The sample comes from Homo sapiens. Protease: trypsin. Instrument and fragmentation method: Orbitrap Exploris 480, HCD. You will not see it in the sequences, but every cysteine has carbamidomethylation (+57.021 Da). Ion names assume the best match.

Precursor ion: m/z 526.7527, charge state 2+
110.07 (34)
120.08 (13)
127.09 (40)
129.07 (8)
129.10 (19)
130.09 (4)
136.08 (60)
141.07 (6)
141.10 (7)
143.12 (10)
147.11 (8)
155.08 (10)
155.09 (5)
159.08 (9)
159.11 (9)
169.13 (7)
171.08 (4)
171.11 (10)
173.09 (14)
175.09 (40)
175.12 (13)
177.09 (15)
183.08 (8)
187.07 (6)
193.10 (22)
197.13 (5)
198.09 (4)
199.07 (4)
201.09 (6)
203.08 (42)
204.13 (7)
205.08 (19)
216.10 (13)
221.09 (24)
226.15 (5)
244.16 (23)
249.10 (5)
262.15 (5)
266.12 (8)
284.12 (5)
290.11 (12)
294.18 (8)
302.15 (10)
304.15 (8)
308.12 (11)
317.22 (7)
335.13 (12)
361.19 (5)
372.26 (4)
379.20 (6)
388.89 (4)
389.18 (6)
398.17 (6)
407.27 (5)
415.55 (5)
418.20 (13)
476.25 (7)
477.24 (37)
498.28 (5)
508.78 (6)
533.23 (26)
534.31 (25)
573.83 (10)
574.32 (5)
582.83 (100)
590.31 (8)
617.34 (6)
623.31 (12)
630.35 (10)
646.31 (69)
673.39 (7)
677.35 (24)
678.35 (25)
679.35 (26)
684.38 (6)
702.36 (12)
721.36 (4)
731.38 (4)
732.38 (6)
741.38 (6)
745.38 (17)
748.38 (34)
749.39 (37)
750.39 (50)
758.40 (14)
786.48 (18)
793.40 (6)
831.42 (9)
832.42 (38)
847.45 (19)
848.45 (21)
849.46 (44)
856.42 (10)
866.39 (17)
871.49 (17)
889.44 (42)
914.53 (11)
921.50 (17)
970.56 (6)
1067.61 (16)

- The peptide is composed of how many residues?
  Number of residues: 9.

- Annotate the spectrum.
  175.12 y1 | 418.20 y3 | 533.23 y4 | 646.31 y5 | 745.38 y6 | 832.42 y7 | 889.44 y8 | 221.09 b2 | 308.12 b3 | 290.11 b3-H2O | 389.18 b4-H2O | 193.10 a2 | 136.08 imm Y

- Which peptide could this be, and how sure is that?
  YGSVLDNER
How sure: firm